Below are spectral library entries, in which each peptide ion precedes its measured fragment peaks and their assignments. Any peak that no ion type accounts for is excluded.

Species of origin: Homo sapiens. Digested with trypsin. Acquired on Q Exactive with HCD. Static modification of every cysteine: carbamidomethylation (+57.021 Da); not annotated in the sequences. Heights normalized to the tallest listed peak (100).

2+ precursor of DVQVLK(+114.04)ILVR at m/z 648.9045
101.072, int 64 "Imm-Q"
175.119, int 59 "y1"
187.108, int 100 "a2"
215.103, int 45 "b2"
274.188, int 24 "y2"
343.162, int 75 "b3"
387.272, int 38 "y3"
428.293, int 9 "y6^2"
442.231, int 20 "b4"
469.315, int 7 "y7-17^2"
500.357, int 51 "y4"
742.495, int 46 "y5"
855.580, int 74 "y6"
954.648, int 46 "y7"
1082.706, int 19 "y8"
Confidence in the match: very strong